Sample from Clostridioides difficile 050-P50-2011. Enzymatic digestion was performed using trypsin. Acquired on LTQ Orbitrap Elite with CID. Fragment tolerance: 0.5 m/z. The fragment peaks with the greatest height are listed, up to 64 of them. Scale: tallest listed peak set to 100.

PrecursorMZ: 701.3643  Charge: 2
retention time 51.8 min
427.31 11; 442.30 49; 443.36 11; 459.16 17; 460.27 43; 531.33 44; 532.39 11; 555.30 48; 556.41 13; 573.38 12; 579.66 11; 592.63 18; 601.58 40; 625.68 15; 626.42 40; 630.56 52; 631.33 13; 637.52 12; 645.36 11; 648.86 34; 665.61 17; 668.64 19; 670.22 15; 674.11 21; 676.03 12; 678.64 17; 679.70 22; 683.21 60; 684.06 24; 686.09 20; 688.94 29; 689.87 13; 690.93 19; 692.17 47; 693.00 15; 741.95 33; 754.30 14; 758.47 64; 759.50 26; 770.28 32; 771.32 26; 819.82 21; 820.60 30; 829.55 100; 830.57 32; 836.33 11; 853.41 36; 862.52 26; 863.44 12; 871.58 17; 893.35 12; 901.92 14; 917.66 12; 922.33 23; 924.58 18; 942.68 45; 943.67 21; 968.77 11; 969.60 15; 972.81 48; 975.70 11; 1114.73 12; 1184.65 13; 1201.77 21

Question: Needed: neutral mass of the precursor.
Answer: Computed: 1400.714 Da. Method: (m/z − 1.00728) × 2.

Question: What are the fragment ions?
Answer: 442.30 b5-H2O or y4-H2O | 460.27 b5 or y4 | 531.33 y5 | 532.39 y5 isotope | 555.30 b6-H2O | 556.41 b6-H2O isotope | 573.38 b6 | 601.58 y12 2+ | 626.42 b7-H2O | 630.56 y6 | 692.17 p-H2O 2+ | 758.47 y7 | 759.50 y7 isotope | 829.55 y8 | 830.57 y8 isotope | 853.41 b9-H2O | 871.58 b9 | 924.58 b10-H2O or y9-H2O | 942.68 y9 | 943.67 y9 isotope | 1114.73 y11 | 1184.65 b12 | 1201.77 y12

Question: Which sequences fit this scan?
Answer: EASGDLAQVAEIAK - 99%

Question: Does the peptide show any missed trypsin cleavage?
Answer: Zero.

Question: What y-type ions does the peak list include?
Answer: y5, y6, y7, y8, y9, y11 and y12.

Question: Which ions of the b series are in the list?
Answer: b6, b9 and b12.